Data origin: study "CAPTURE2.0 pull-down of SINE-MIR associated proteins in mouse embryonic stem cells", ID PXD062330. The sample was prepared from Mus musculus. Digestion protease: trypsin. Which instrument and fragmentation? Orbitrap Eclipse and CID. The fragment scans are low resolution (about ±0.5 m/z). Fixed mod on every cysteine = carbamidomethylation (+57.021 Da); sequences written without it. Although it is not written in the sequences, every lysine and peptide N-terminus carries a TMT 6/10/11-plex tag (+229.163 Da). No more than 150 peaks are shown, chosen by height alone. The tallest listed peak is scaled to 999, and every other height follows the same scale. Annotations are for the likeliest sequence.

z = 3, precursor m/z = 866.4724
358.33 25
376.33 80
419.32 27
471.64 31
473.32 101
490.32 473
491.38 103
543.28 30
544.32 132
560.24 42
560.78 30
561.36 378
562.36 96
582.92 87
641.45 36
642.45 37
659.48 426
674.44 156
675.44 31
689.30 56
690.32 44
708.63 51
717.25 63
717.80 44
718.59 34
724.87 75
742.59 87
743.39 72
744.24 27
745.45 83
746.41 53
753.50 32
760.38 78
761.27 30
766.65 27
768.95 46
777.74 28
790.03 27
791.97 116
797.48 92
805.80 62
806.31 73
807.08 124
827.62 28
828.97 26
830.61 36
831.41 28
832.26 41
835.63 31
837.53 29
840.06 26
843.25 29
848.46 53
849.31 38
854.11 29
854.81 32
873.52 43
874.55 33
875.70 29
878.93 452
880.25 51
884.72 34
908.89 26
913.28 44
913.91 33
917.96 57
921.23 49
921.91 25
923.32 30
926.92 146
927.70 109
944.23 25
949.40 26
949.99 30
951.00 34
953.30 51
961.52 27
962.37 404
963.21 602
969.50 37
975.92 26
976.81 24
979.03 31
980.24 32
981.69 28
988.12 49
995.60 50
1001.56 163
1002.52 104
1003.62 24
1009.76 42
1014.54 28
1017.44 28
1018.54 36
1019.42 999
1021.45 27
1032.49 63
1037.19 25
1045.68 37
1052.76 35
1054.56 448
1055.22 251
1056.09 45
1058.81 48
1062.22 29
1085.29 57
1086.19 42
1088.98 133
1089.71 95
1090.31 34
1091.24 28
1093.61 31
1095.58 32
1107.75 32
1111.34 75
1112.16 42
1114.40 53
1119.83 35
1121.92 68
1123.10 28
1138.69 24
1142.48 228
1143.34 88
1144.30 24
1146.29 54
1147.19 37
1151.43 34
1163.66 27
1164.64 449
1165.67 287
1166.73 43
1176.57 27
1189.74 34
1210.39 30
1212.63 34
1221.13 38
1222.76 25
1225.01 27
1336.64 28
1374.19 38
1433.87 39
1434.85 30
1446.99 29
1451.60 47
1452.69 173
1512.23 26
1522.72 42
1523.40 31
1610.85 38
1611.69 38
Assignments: y1 376.33, y2 490.32, y3 561.36, y4 674.44, y5 745.45, y10 1336.64, y11 1433.87, y15^2 979.03, b4 641.45, b5 742.59, b6 873.52, b7 1001.56, b8 1164.64, b8^2 582.92, b12 1610.85, b14^2 926.92, b15^2 962.37, b16^2 1019.42, b17^2 1054.56, y2-NH3 473.32, y3-NH3 544.32, y2 13C 491.38, y3 13C 562.36, y4 13C 675.44, b7 13C 1002.52, b8 13C 1165.67, y11 13C 1434.85, b12 13C 1611.69
Candidate sequences:
1. QLGLTMQYPEGYLEALANK (confidence 99%)
Mods: only the fixed ones
Theoretical neutral mass: 2596.3977 Da
Error: -0.9 ppm
Share of listed intensity explained: 42%
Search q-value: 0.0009
Precursor neutral mass: 2596.395 Da